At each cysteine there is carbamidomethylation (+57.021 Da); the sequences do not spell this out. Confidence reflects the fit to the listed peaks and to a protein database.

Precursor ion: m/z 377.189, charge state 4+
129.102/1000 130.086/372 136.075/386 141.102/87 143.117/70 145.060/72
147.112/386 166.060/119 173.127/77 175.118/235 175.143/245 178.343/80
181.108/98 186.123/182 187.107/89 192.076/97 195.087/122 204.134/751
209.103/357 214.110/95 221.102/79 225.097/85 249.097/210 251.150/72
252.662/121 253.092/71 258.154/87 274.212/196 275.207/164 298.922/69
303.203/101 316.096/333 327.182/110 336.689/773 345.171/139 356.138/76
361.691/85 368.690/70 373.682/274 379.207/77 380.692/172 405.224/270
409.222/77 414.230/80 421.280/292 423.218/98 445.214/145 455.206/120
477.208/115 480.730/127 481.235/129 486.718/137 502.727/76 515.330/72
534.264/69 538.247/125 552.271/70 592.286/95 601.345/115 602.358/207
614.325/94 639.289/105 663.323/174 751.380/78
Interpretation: AHETLHGVDDNIGK
Assignment confidence: 99%
Mods: none; Molecular formula: C63H100N20O23; Calculated monoisotopic mass: 1504.7270 Da; Intensity explained: 41%; Precursor neutral mass: 1504.727 Da
Peaks accounted for: 129.102 (y1-H2O); 204.134 (y2); 147.112 (y1); 130.086 (y1-NH3); 209.103 (b2); 373.682 (b7(2+)); 186.123 (y2-H2O); 380.692 (y7(2+)); 345.171 (b6(2+)); 481.235 (b9(2+) iso1); 480.730 (b9(2+)); 538.247 (b10(2+)); 181.108 (a2); 423.218 (b8(2+)); 187.107 (y2-NH3); 414.230 (y4-NH3); 409.222 (int TLHG); 552.271 (b5); 534.264 (b5-H2O)

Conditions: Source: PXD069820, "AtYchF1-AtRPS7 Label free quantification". Source species: Arabidopsis thaliana. The sample: material: whole seedlings; time: 11 days old. Digest: trypsin. Spectra were recorded on Orbitrap Fusion Lumos using HCD fragmentation.